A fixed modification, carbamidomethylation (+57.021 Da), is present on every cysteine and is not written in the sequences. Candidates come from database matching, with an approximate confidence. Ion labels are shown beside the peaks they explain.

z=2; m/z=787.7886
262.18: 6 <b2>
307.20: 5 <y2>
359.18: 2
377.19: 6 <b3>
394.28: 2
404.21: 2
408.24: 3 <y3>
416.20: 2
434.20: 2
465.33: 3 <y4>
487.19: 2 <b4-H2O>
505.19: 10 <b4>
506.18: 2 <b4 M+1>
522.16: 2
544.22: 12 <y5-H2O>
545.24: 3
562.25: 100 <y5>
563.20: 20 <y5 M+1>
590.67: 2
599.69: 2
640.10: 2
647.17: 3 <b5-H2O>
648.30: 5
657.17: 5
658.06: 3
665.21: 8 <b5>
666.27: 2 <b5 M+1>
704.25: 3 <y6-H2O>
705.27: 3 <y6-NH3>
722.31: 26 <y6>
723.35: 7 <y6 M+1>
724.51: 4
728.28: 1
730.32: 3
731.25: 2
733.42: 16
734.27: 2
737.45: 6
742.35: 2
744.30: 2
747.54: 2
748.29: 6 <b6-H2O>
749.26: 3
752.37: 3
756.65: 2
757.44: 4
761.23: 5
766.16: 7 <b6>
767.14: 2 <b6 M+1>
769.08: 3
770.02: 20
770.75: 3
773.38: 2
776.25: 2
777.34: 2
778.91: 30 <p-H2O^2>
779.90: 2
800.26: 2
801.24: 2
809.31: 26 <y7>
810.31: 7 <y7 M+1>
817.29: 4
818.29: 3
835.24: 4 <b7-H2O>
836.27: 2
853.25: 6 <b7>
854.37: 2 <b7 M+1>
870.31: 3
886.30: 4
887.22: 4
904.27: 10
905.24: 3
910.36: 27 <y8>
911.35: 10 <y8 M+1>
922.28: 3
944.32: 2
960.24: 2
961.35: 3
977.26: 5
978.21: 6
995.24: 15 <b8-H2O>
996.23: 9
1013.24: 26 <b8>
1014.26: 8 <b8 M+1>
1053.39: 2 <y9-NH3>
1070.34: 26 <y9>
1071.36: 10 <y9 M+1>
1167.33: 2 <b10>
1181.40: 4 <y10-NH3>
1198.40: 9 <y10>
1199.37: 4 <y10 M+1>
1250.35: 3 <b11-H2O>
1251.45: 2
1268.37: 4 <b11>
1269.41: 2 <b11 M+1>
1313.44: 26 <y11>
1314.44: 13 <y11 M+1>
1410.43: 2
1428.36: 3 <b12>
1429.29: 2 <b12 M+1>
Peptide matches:
1. TCDQCTSCPGTCK: secure
PTMs: only the fixed ones
Monoisotopic mass: 1573.5629 Da
Precursor error: -0.2 ppm
Share of listed intensity explained: 72%
Bonds covered: 11 of 12
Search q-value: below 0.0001
Observed mass: 1573.563 Da
Order not fixed by the main ion series: T1-C2

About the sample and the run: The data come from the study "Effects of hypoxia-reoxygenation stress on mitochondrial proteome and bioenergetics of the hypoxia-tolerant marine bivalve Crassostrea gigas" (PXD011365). Derived from Magallana gigas. Experimental condition: material: gill mitochondria; extract: phosphoprotein-enriched mitochondrial proteins. Digestion enzyme: trypsin. The fragment scans are low resolution (about ±0.5 m/z).